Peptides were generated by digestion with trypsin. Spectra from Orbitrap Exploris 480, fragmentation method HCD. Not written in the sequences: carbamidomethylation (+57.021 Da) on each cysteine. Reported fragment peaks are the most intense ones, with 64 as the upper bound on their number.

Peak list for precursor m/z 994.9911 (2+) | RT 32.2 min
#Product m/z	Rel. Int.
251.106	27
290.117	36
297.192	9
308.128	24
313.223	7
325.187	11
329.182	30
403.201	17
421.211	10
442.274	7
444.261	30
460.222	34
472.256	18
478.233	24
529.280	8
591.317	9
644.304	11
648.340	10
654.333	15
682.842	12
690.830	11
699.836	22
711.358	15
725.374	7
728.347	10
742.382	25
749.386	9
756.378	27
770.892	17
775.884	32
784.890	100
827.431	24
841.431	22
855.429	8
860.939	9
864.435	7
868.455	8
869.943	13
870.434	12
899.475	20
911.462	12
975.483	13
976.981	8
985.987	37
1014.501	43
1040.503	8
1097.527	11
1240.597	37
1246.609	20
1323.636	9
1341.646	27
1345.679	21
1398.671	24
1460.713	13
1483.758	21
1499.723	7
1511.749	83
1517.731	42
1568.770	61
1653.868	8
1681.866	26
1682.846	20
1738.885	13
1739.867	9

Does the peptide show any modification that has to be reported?
Negative.

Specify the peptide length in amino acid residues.
20 amino acid residues.

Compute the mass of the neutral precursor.
With 1.00728 as the proton mass, (m/z − 1.00728) × 2 = 1987.968 Da.

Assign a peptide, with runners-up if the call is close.
  FGGPIGDVRDPETGLGIGTM (99%)

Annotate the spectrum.
251.106 (y2), 308.128 (y3), 421.211 (y4), 478.233 (y5), 591.317 (y6), 648.340 (y7), 749.386 (y8), 975.483 (y10), 1246.609 (y12), 1345.679 (y13), 1460.713 (y14), 1517.731 (y15), 864.435 (y17++), 472.256 (b5), 529.280 (b6), 644.304 (b7), 899.475 (b9), 1014.501 (b10), 1240.597 (b12), 1341.646 (b13), 1398.671 (b14), 699.836 (b14++), 1511.749 (b15), 756.378 (b15++), 1568.770 (b16), 784.890 (b16++), 1681.866 (b17), 841.431 (b17++), 1738.885 (b18), 869.943 (b18++), 290.117 (y3-H2O), 403.201 (y4-H2O), 460.222 (y5-H2O), 1499.723 (y15-H2O), 855.429 (y17-H2O++), 1323.636 (b13-H2O), 690.830 (b14-H2O++), 775.884 (b16-H2O++), 860.939 (b18-H2O++), 911.462 (b19-H2O++), 444.261 (a5), 1483.758 (a15), 1653.868 (a17), 985.987 (prec-H2O++), 325.187 (GGPI internal), 329.182 (TGLG internal)

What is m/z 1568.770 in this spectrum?
m/z 1568.770: b16, the first 16 residues (FGGPIGDVRDPETGLG), charge 1+.

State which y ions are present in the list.
y2, y3, y4, y5, y6, y7, y8, y10, y12, y13, y14, y15 and y17.

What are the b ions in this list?
b5, b6, b7, b9, b10, b12, b13, b14, b15, b16, b17 and b18.

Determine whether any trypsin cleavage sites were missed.
1; cleavage was missed after R9.